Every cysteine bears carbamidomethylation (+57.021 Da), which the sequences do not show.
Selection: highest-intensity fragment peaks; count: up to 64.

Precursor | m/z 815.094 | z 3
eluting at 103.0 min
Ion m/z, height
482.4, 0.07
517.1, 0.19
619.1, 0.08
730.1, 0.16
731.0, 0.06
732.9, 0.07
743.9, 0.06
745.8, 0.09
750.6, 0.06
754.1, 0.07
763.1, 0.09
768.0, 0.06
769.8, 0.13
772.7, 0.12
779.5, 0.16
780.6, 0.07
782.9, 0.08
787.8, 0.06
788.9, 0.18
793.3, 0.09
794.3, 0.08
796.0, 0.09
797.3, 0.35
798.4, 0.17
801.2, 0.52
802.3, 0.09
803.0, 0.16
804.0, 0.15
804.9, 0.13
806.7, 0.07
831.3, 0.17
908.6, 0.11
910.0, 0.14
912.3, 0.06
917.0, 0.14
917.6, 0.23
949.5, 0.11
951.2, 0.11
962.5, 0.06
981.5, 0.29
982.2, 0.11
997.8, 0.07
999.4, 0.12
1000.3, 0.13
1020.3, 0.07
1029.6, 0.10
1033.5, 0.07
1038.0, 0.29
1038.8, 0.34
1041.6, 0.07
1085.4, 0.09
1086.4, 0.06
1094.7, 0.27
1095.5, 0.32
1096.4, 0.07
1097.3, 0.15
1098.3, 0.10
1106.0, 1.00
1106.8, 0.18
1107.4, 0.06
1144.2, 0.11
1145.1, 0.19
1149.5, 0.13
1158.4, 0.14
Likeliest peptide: [Carbamyl]-LVIIEGDLERTEERAELAESK
Estimated confidence: speculative
Fragment annotation: b4+ (482.4); y14++ (831.3); y16++ (917.0); y17++ (981.5); y18++ (1038.0); y19++ (1094.7); b19++ (1106.0); y20++ (1144.2)

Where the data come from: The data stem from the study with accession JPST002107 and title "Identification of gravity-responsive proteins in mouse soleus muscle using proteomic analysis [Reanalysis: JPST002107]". The sample originates from Mus musculus. Digestion of the proteins employed trypsin. Fragmentation was carried out by CID, with LTQ Orbitrap Elite as the instrument. Fragment tolerance: 0.5 m/z.